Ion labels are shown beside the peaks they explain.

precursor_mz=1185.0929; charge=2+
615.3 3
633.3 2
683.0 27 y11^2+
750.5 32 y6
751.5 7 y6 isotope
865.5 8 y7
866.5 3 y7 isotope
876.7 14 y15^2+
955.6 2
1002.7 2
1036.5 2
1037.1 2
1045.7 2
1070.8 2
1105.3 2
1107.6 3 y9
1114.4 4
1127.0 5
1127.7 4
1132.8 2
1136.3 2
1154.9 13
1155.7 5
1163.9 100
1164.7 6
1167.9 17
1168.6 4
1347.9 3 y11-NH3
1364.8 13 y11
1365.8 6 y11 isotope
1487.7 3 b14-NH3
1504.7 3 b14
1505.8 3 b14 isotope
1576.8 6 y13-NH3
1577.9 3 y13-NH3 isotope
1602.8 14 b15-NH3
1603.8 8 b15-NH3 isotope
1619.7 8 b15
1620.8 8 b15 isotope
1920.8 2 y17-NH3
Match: [+43.0058]-FAAVGEGTNDTRLEDIISRYV
ID confidence: 35%
Alternatives: anything else [65%]
Neutral mass: 2368.171 Da

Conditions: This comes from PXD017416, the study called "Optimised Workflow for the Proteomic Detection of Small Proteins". The biological source of the sample is Bacillus subtilis subsp. subtilis str. 168. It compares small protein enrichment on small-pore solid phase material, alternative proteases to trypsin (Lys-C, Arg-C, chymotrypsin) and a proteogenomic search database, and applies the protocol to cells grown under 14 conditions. Recorded for this sample: strain: 168 trp+; material: cells; extract: Lys-C digest; method: LTQ Orbitrap Elite, CID. Digested with trypsin. The data were collected using CID fragmentation. Expect fragment mass errors of up to 0.5 m/z.